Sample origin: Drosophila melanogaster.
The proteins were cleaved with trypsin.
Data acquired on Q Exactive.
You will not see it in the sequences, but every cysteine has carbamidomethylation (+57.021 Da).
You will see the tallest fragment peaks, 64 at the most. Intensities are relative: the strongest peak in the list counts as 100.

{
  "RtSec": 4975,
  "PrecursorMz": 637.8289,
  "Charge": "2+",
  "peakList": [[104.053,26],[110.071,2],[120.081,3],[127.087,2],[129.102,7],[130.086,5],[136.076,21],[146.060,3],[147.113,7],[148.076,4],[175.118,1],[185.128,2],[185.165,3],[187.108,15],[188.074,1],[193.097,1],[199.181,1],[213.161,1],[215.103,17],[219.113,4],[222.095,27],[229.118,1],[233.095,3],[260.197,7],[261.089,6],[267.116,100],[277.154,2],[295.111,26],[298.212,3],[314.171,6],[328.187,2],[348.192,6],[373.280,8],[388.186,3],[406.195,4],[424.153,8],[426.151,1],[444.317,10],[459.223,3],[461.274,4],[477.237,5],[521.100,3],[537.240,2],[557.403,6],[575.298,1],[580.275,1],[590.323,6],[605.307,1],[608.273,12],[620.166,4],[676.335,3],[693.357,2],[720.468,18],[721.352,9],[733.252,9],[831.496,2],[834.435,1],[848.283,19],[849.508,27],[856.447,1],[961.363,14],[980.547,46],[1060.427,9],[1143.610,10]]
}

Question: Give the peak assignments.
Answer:
147.113,y1
260.197,y2
373.280,y3
444.317,y4
557.403,y5
720.468,y6
849.508,y7
980.547,y8
1143.610,y9
295.111,b2
426.151,b3
129.102,y1-H2O
130.086,y1-NH3
831.496,y7-H2O
267.116,a2
185.128,int LA
233.095,int ME-CO
261.089,int ME
277.154,int YL
298.212,int LAL
348.192,int YLA
388.186,int EYL-H2O
406.195,int EYL
424.153,int YME
461.274,int YLAL
477.237,int EYLA
537.240,int MEYL
104.053,imm. M
136.076,imm. Y

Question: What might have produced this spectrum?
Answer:
1. MYMEYLALIK, 0.99

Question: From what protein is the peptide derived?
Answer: AT20528p (CG3213, A9UN17), residues 52 to 61; number of other genes with the same peptide: 1.

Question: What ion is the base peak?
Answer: Peak at m/z 267.116, assigned a2: the first 2 residues (MY), charge 1+, minus CO.